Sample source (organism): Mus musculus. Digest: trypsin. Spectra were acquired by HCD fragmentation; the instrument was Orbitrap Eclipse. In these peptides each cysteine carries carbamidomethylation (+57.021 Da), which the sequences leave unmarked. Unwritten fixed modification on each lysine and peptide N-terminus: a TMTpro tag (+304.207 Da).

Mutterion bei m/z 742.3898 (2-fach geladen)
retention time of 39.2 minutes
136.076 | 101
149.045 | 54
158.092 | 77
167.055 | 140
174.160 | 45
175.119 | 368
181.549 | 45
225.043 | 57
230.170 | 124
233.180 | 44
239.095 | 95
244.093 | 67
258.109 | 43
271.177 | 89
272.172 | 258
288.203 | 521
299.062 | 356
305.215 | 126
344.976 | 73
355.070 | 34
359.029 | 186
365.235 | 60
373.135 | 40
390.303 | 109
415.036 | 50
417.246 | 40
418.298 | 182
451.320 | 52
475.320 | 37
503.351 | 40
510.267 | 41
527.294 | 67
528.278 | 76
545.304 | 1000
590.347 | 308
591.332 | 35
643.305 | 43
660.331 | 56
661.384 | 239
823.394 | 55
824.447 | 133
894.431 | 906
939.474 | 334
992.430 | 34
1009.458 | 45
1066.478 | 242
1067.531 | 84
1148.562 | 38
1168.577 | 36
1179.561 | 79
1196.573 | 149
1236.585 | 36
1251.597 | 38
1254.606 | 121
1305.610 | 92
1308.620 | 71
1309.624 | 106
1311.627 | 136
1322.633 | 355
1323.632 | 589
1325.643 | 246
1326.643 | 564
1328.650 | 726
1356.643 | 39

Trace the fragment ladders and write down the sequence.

The precursor, m/z 742.3898 with charge state 2+, has neutral mass 1482.765 Da.

y ladder as read from the C-terminus, with water plus a proton (19.018) as the base:
y1 175.119: +156.101 = R
y2 288.203: +113.084 = L/I
y3 417.246: +129.043 = E
y4 545.304: +128.058 = Q
y5 660.331: +115.027 = D
y6 823.394: +163.063 = Y
y7 894.431: +71.037 = A
y8 1009.458: +115.027 = D
y9 1066.478: +57.020 = G
Remainder from the last y ion to MH+: 417.29 = L/I with the terminal +304.21

With a proton (1.007) as the starting point, the b ladder from the N-terminus reads:
b1 418.298: +417.291 = L/I with the terminal +304.21
b2 475.320: +57.022 = G
b3 590.347: +115.027 = D
b4 661.384: +71.037 = A
b5 824.447: +163.063 = Y
b6 939.474: +115.027 = D
b7 1067.531: +128.057 = Q
b8 1196.573: +129.042 = E
Last b ion to MH+ minus water: 269.19 = a gap that may be L/I + R (this step gives no order)

Assigned peptide LGDAYDQEIR, theoretical mass 1482.764 Da. The steps do not tell L from I, so the letters chosen there are not shown by the ladders.

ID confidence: very strong, 99%
Interpreted peaks:
| m/z | ion |
|---|---|
| 175.119 | y1+ |
| 288.203 | y2+ |
| 417.246 | y3+ |
| 545.304 | y4+ |
| 660.331 | y5+ |
| 823.394 | y6+ |
| 894.431 | y7+ |
| 1009.458 | y8+ |
| 1066.478 | y9+ |
| 418.298 | b1+ |
| 475.320 | b2+ |
| 590.347 | b3+ |
| 661.384 | b4+ |
| 824.447 | b5+ |
| 939.474 | b6+ |
| 1067.531 | b7+ |
| 1196.573 | b8+ |
| 158.092 | y1-NH3+ |
| 271.177 | y2-NH3+ |
| 527.294 | y4-H2O+ |
| 528.278 | y4-NH3+ |
| 643.305 | y5-NH3+ |
| 992.430 | y8-NH3+ |
| 390.303 | a1+ |
| 1168.577 | a8+ |
| 244.093 | int DQ |
| 258.109 | int QE |
| 373.135 | int DQE |
| 136.076 | imm(Y) |
| 305.215 | tag ion |